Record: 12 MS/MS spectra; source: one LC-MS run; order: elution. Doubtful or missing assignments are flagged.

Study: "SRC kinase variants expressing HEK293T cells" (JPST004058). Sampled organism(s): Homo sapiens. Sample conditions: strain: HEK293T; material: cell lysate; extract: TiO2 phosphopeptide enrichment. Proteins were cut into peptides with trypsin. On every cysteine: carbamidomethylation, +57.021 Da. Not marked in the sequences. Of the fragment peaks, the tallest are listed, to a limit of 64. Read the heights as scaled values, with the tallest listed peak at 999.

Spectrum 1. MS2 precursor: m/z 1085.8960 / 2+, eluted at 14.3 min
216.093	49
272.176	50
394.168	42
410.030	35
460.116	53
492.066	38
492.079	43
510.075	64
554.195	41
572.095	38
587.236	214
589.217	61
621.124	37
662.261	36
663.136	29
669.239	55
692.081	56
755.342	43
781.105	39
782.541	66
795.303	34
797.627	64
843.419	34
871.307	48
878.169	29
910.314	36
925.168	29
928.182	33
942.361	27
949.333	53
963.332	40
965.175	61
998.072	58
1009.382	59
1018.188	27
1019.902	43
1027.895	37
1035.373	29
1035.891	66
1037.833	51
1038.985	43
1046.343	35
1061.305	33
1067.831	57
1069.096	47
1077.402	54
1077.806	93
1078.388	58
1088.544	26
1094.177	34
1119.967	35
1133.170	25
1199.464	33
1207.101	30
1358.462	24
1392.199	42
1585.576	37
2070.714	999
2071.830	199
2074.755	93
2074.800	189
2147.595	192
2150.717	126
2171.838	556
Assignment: EQEAEPEEQEEDSSS(ph)DPR, 75% or EQEAEPEEQEEDS(ph)SSDPR, 5% or EQEAEPEEQEEDSS(ph)SDPR, 5%
The doubt is over which residue is modified.
Protein match: Microfibrillar-associated protein 1 (MFAP1, P55081)
Marked peaks (top candidate): 587.236 (b5); 1077.402 (precursor-NH3^2+); 272.176 (y2); 554.195 (y4); 795.303 (b7-H2O); 1199.464 (b10); 942.361 (b8); 1358.462 (y11)

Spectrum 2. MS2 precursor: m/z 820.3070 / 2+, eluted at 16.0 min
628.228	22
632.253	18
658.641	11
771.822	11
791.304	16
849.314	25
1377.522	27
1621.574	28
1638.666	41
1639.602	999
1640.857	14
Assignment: MMNGGHYTY(ph)SENR, 65% or MMNGGHYTYS(ph)ENR, 15% or MMNGGHYT(ph)YSENR, 10%
The doubt is over which residue is modified.
Protein match: Parkinson disease protein 7 (PARK7, Q99497)
Marked peaks (top candidate): 1639.602 (precursor); 1377.522 (y11); 849.314 (y6); 628.228 (b6); 632.253 (y10^2+); 791.304 (b7)

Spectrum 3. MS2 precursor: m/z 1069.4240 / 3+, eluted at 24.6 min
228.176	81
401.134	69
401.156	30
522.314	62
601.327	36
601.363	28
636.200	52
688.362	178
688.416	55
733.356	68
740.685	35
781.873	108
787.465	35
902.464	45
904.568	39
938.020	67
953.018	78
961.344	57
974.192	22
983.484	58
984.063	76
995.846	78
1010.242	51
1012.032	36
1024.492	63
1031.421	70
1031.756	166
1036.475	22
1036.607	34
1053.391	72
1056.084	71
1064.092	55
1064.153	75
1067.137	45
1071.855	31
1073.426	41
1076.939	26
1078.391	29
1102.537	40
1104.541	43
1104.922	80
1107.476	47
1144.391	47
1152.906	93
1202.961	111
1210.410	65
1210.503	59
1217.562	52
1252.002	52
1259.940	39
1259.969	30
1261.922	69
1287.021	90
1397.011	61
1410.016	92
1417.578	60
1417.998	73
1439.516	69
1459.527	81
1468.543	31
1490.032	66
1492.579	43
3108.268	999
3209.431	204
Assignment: unassigned

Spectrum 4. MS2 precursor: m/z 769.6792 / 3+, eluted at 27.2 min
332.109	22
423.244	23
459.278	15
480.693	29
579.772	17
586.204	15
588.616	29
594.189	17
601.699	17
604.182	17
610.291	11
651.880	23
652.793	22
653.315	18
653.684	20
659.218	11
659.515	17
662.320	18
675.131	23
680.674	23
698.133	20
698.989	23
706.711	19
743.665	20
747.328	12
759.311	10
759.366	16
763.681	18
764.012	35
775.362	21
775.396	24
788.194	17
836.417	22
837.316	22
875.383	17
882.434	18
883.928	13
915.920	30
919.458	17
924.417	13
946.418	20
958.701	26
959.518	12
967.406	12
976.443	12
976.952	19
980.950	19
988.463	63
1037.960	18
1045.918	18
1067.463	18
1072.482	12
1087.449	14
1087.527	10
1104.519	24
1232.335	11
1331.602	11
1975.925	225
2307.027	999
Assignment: DTDPDSKPFSLQETY(ph)EAKR, 85%
Theoretical neutral mass: 2306.0104 Da
Share of listed intensity explained: 63%
Bonds covered: 6 of 18
Marked peaks: 2307.027 (precursor); 1975.925 (y16); 988.463 (y16^2+); 764.012 (precursor-NH3^3+); 332.109 (b3); 652.793 (y10^2+); 763.681 (precursor-H2O^3+); 882.434 (y14^2+); 1087.449 (y8-NH3); 967.406 (b16^2+); 1331.602 (b12); 759.311 (b7)

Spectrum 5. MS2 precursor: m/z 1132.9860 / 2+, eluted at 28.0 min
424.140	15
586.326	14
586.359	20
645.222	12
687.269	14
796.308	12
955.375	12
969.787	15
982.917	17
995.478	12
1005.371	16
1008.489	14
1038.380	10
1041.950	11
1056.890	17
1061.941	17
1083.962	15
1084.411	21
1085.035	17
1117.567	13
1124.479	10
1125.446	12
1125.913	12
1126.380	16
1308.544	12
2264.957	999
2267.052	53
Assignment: LESEMEDAY(ph)HEHQANLLR, 35% or LES(ph)EMEDAYHEHQANLLR, 25%
The doubt is over which residue is modified.
Marked peaks (top candidate): 2264.957 (precursor); 586.359 (y5); 1117.567 (y9); 1124.479 (precursor-NH3^2+)

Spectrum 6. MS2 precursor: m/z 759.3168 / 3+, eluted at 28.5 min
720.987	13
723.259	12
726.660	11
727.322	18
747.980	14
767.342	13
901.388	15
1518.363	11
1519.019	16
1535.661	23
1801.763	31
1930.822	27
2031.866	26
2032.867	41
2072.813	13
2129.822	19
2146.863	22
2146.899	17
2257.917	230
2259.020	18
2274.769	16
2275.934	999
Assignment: EDTEEHHLRDY(ph)FEQYGK, 55% or EDTEEHHLRDYFEQY(ph)GK, 30%
The doubt is over which residue is modified.
Marked peaks (top candidate): 2275.934 (precursor); 2032.867 (y15 iso1); 1801.763 (y13); 1930.822 (y14); 2031.866 (y15); 1535.661 (y11); 2129.822 (b16); 2146.899 (y16); 901.388 (y13^2+); 2072.813 (b15); 723.259 (b6-H2O); 726.660 (precursor-H3PO4^3+)

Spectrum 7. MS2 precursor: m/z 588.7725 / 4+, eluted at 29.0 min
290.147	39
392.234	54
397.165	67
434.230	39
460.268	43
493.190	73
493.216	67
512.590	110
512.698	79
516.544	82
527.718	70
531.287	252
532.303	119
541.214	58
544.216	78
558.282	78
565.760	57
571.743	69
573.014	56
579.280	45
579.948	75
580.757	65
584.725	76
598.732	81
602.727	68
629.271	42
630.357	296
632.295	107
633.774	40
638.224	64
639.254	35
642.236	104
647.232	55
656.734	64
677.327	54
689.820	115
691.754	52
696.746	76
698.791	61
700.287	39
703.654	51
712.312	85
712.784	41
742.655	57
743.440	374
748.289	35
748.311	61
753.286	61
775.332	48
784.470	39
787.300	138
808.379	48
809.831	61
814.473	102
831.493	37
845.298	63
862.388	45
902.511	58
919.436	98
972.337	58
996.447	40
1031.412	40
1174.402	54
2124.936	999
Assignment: NIDDGTSDRPY(ph)SHALVAGIDR, 85%
Theoretical neutral mass: 2351.0543 Da
Share of listed intensity explained: 43%
Bonds covered: 9 of 20
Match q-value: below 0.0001
Protein match: Large ribosomal subunit protein eL27 (RPL27, P61353)
Marked peaks: 2124.936 (y19); 743.440 (y7); 630.357 (y6); 531.287 (y5); 689.820 (y12^2+); 632.295 (y17^3+); 814.473 (y8); 919.436 (y16^2+); 527.718 (b10-NH3^2+); 996.447 (y18-H2O^2+); 290.147 (y2)

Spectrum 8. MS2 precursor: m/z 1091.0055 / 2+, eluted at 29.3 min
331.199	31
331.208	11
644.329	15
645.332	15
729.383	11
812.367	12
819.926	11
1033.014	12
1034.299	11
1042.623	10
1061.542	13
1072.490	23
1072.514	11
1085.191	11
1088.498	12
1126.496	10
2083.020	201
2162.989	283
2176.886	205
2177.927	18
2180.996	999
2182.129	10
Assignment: ESTQLS(ph)PADLTEGKPTDPSK, 25% or ESTQLSPADLT(ph)EGKPTDPSK, 15% or ES(ph)TQLSPADLTEGKPTDPSK, 5%
The doubt is over which residue is modified.
Marked peaks (top candidate): 2180.996 (precursor); 331.199 (y3); 644.329 (y6)

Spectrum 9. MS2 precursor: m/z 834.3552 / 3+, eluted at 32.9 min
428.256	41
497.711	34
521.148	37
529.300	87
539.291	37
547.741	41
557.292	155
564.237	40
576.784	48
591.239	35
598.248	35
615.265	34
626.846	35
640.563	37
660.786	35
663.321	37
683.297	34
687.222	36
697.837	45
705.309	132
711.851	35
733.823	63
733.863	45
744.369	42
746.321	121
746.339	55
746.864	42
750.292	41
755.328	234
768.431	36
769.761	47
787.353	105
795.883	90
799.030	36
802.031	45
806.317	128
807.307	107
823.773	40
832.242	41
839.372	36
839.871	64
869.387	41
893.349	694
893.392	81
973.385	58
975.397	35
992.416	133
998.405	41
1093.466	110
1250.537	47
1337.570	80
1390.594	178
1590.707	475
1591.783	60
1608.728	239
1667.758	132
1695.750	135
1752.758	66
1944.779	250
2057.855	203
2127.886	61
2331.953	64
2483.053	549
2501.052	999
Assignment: AATEALGEKS(ph)PDSATVSGY(ph)DIMK, 90%
Theoretical neutral mass: 2500.0482 Da
Share of listed intensity explained: 65%
Bonds covered: 10 of 22
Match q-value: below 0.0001
Protein match: Myosin phosphatase Rho-interacting protein (MPRIP, Q6WCQ1)
Marked peaks: 2501.052 (precursor); 893.349 (y7); 1590.707 (b16-H2O); 1944.779 (y17); 1608.728 (b16); 755.328 (b15^2+); 2057.855 (y18); 1390.594 (b14-H2O); 557.292 (b6); 1695.750 (b17); 992.416 (y8); 1667.758 (a17); 806.317 (y6); 746.321 (b15-H2O^2+); 1093.466 (y9); 529.300 (a6); 1337.570 (b13); 1752.758 (b18); 839.871 (b17-NH3^2+); 576.784 (b12-H3PO4^2+); 1250.537 (b12); 998.405 (b19^2+); 839.372 (b17-H2O^2+); 975.397 (y8-NH3)

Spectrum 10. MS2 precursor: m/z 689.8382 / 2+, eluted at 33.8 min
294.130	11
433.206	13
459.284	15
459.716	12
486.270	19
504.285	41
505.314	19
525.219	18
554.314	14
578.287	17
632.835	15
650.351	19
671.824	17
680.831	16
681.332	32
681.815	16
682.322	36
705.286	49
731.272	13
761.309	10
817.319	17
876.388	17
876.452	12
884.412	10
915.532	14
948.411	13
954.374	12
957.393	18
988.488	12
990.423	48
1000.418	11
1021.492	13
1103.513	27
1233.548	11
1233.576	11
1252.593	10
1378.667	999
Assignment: KFLDGIY(ph)VSEK, 85%
Theoretical neutral mass: 1377.6581 Da
Share of listed intensity explained: 75%
Bonds covered: 4 of 10
Protein match: Large ribosomal subunit protein uL6 (RPL9, P32969)
Marked peaks: 1378.667 (precursor); 705.286 (y5); 990.423 (y8); 504.285 (b4); 681.332 (precursor-NH3^2+); 1103.513 (b9); 486.270 (b4-H2O); 680.831 (precursor-H2O^2+); 1233.548 (y10-NH3)

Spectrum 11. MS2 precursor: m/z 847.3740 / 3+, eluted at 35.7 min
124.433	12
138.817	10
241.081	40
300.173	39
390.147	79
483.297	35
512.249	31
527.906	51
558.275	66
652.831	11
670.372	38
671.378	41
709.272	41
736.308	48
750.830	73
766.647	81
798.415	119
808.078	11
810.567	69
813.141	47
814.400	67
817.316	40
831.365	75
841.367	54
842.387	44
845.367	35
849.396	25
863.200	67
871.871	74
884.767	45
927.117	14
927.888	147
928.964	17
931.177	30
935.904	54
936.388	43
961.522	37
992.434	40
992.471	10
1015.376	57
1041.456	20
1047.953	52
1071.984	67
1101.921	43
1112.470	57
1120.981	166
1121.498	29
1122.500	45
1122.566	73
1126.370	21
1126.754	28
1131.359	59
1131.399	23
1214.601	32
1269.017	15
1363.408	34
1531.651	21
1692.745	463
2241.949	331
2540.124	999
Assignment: IWEQIQPDLHTNDECVATY(ph)K, 85%
Theoretical neutral mass: 2539.1091 Da
Share of listed intensity explained: 41%
Bonds covered: 6 of 19
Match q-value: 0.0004
Protein match: Aminoacyl tRNA synthase complex-interacting multifunctional protein 1 (AIMP1, Q12904)
Marked peaks: 2540.124 (precursor); 1120.981 (y18^2+); 798.415 (b6); 390.147 (y2); 871.871 (y14^2+); 1112.470 (y18-NH3^2+); 935.904 (y15^2+); 841.367 (precursor-H2O^3+); 1047.953 (y17-NH3^2+); 709.272 (y11^2+); 992.434 (y16^2+); 300.173 (b2); 670.372 (b5); 992.471 (b8-H2O)

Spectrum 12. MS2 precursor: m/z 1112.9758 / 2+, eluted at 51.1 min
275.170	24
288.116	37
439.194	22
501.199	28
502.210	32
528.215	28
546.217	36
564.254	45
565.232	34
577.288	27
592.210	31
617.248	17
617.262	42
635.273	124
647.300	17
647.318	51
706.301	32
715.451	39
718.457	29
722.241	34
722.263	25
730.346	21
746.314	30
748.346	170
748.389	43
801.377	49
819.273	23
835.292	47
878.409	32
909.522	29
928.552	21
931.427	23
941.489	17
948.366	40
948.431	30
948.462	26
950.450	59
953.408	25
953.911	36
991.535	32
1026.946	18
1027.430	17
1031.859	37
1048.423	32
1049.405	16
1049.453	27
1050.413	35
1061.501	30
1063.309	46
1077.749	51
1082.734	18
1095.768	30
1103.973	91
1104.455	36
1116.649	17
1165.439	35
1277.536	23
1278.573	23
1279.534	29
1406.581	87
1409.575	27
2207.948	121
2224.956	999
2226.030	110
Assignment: TAFDEAIAELDTLNEDSY(ph)K, 98%
Theoretical neutral mass: 2223.9461 Da
Share of listed intensity explained: 56%
Bonds covered: 11 of 18
Protein match: 14-3-3 protein theta (YWHAQ, P27348)
Marked peaks: 2224.956 (precursor); 748.346 (b7); 635.273 (b6); 1103.973 (precursor-H2O^2+); 1406.581 (y11); 801.377 (b8-H2O); 835.292 (y6); 617.262 (b6-H2O); 948.366 (y7); 546.217 (b5-H2O); 953.911 (y16^2+ iso1); 1104.455 (precursor-NH3^2+); 592.210 (y4); 948.431 (b9); 1061.501 (b10); 953.408 (y16^2+); 1277.536 (y10); 730.346 (b7-H2O); 1026.946 (y17^2+); 1049.405 (y8)